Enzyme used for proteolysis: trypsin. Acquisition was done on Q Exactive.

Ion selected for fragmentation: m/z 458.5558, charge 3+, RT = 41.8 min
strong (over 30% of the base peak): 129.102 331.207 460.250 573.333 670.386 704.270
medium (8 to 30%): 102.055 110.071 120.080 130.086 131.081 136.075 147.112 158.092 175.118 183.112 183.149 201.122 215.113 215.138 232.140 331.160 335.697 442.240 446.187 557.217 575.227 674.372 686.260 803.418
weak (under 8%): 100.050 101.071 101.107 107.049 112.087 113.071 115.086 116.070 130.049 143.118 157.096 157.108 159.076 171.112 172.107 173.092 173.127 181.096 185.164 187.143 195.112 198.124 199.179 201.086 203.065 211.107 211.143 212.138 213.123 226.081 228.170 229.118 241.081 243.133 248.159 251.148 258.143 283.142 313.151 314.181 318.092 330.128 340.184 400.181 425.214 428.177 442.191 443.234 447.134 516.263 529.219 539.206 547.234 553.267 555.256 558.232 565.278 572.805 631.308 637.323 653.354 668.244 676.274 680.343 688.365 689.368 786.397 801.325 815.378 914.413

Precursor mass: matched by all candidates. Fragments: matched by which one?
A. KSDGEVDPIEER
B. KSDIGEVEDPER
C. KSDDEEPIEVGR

Option C. Tally of matched b and y ions: 2 for A, 2 for B and 13 for C.

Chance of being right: 0.99
Identified fragments: 101.107 -> a1, 102.055 -> immonium E, 112.087 -> immonium R-NH3, 129.102 -> internal VG-CO, 157.096 -> internal VG, 157.108 -> y1-H2O, 158.092 -> y1-NH3, 175.118 -> y1, 183.149 -> internal PI-CO, 198.124 -> b2-H2O, 201.122 -> internal EV-CO, 203.065 -> internal SD, 211.107 -> internal EV-H2O, 211.143 -> internal PI, 215.113 -> y2-NH3, 215.138 -> internal IE-CO, 229.118 -> internal EV, 232.140 -> y2, 243.133 -> internal IE, 313.151 -> b3-H2O, 314.181 -> y3-NH3, 318.092 -> internal SDD, 331.160 -> b3, 331.207 -> y3, 335.697 -> y6(2+), 340.184 -> internal EPI, 428.177 -> b4-H2O, 442.240 -> y4-H2O, 446.187 -> b4, 447.134 -> internal SDDE, 460.250 -> y4, 547.234 -> a5, 557.217 -> b5-H2O, 573.333 -> y5, 575.227 -> b5, 653.354 -> y6-NH3, 670.386 -> y6, 676.274 -> a6, 686.260 -> b6-H2O, 704.270 -> b6, 801.325 -> b7, 914.413 -> b8